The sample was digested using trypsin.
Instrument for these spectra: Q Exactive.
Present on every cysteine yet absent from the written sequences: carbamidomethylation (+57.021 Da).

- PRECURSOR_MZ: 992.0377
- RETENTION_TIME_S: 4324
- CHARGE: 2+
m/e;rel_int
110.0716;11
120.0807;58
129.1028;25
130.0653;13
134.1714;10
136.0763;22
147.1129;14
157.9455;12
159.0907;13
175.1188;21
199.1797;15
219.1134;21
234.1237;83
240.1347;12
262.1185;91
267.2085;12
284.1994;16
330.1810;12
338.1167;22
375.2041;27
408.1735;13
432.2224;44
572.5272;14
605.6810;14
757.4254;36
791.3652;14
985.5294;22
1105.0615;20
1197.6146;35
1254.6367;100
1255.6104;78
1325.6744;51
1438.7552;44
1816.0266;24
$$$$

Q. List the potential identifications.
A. NFIGILAGPDIDVNLQQR (prob. 0.99)

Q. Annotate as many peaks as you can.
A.
y1: 175.1188
y6: 757.4254
y8: 985.5294
y10: 1197.6146
y11: 1254.6367
y12: 1325.6744
y13: 1438.7552
b2: 262.1185
b3: 375.2041
b4: 432.2224
a2: 234.1237
immonium F: 120.0807

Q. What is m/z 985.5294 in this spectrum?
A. The peak at m/z 985.5294 comes from y8, that is, the last 8 residues (IDVNLQQR), charge 1+.